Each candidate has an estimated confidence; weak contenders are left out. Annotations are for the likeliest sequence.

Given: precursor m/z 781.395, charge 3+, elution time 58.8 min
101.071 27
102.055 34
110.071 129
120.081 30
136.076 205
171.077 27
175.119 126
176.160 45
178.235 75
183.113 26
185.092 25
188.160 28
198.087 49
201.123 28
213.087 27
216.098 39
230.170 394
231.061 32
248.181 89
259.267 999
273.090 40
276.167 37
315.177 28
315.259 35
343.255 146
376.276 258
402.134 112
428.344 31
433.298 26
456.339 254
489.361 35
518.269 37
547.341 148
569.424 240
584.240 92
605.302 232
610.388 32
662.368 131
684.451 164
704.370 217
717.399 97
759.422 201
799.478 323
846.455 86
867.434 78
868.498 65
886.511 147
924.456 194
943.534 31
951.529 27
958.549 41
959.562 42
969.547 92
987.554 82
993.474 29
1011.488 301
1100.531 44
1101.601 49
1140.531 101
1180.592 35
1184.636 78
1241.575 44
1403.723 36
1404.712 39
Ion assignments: 175.12 -> y1 +R | 276.17 -> y2 +T | 518.27 -> y4 +NQ | 605.30 -> y5 +S | 704.37 -> y6 +V | 867.43 -> y7 +Y | 924.46 -> y8 +G | 1011.49 -> y9 +S | 1140.53 -> y10 +E | 1241.58 -> y11 +T | 343.26 -> b1 +(+229.16)-L | 456.34 -> b2 +I | 569.42 -> b3 +L | 684.45 -> b4 +N(+0.98) | 799.48 -> b5 +D | 886.51 -> b6 +S | 987.55 -> b7 +T | 1101.60 -> b8 +N | 993.47 -> y9-H2O | 868.50 -> b6-H2O | 969.55 -> b7-H2O | 1184.64 -> b9-H2O | 315.26 -> a1 | 428.34 -> a2 | 959.56 -> a7 | 198.09 -> TN-H2O internal | 216.10 -> TN internal | 231.06 -> N(+0.98)D internal | 101.07 -> imm(Q) | 102.06 -> imm(E) | 136.08 -> imm(Y) | 230.17 -> cleaved tag
Best hit: (+229.16)-LILN(+0.98)DSTNTESGYVSNQTR
Certainty: almost certain
Formula: C95[13C]4H161N26[15N]O38; Matched intensity: 56%; Bonds covered: 17 of 18; Organism: Bacillus subtilis; Stretches of unproven order: N16-Q17

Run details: Sample from Bacillus subtilis PY79. Conditions of this sample: strain: PY79; material: mature spores; extract: high pH reversed-phase peptide fraction; fraction: 2. Protein cleavage by trypsin. Spectra from Orbitrap Fusion.